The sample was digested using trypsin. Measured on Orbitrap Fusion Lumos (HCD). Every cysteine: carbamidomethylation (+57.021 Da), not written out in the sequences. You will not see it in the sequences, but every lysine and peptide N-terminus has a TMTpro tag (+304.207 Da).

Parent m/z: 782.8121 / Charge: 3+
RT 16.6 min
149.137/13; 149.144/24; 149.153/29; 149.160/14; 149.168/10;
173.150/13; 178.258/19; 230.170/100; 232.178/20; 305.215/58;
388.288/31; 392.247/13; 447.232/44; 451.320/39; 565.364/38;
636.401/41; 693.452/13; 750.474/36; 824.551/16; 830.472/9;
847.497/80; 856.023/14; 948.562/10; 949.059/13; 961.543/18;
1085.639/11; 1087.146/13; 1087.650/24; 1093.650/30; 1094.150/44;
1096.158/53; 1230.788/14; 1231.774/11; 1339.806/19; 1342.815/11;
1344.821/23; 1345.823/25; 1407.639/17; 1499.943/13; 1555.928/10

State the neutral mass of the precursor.
Computed: 2345.414 Da. Method: (m/z − 1.00728) × 3.

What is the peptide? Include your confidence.
SKKENPNANK
Confidence in the match: almost certain

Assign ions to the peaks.
y1 451.320, y2 565.364, y3 636.401, y5 847.497, y6 961.543, b1 392.247, b2 824.551, b4 2+ 693.452, b5 1499.943, b5 2+ 750.474, b7 2+ 856.023, b9 2+ 948.562, y5-NH3 830.472, whole tag 305.215, b9 2+ isotope 949.059

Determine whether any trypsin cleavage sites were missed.
No cut occurred after K2 and K3, so the count is 2.

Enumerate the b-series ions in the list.
b1, b2, b4, b5, b7 and b9.